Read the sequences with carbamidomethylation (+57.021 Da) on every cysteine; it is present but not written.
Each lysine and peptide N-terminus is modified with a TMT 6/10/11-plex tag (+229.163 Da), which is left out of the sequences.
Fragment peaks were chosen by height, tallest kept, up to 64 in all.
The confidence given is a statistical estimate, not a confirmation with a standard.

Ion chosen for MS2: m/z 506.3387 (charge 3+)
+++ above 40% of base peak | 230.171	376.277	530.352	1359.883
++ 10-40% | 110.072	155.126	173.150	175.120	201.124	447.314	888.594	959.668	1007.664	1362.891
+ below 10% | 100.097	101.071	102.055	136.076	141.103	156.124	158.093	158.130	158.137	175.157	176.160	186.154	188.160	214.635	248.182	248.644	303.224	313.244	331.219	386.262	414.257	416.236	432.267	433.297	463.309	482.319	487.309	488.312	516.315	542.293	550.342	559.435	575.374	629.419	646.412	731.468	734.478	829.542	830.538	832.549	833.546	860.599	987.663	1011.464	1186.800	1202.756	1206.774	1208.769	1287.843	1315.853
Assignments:
y(1) 376.277
y(2) 433.297
y(3) 530.352
y(4) 629.419
y(7) 1186.800
b(1) 331.219
b(2) 432.267
b(4) 888.594
b(5) 987.663
b(2)-18 414.257
a(1) 303.224
a(4) 860.599
a(5) 959.668
tag ion 230.171
Call: TTVKVPGK
Match confidence: very strong, 99%
PTMs: only the fixed ones
Molecular formula: C61[13C]12H128N13[15N]3O17
Precursor mass error: -0.9 ppm
Bonds covered: 6 of 7
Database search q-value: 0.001
Measured neutral mass: 1515.994 Da
Stretches of unproven order: V3-K4

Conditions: Source organism: Homo sapiens. Experimental condition: strain: iPSC line with NKX2-1 GFP and SFTPC tdTomato reporters; material: iPSC-derived alveolar epithelial type 2 cells; genotype: doxycycline-inducible KRAS G12D in AAVS1; extract: whole proteome; tmt mix: doxycycline vs vehicle. Digested with trypsin. Analysis was carried out on Q Exactive HF-X. Fragment peaks have been charge-reduced to 1+ wherever their charge could be determined.